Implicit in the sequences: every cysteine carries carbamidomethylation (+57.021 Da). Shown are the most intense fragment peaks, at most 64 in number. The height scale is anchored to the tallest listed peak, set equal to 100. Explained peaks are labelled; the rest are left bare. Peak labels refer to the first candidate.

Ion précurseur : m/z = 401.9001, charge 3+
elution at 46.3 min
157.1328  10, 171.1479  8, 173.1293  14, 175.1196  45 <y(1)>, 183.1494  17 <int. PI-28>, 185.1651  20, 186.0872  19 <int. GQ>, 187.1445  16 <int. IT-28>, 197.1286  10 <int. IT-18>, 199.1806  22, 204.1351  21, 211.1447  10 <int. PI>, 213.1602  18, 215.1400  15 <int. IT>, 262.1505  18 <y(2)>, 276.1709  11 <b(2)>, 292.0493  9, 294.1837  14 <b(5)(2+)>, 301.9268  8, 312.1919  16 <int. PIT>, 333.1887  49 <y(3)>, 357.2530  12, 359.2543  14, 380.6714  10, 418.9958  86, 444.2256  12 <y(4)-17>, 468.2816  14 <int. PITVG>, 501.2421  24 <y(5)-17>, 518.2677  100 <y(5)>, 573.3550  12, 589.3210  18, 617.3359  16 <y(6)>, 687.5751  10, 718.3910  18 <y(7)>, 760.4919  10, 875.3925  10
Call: FKPITVGQASR (very high, 99%)
PTMs: none | Formula: C54H90N16O15 | Calculated monoisotopic mass: 1202.6772 Da | Precursor error: +1.1 ppm | Bond coverage: 7 of 10 | Protein match: tRNA uridine 5-carboxymethylaminomethyl modification enzyme MnmG (mnmG, O66962) | Protein positions: 587-597 | Taxon: Aquifex aeolicus | Order not shown by the fragments: F1-K2, P3-I4, G7-Q8

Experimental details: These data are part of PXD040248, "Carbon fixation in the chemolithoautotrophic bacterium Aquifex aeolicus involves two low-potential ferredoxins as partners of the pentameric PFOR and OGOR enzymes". The sample was taken from Aquifex aeolicus. Sample details: strain: VF5; material: cells; medium: SME mineral medium with H2/CO2 and thiosulfate; time: late exponential phase; extract: soluble fraction. Digestion of the proteins employed trypsin. Fragment spectra were generated by HCD and measured on Q Exactive.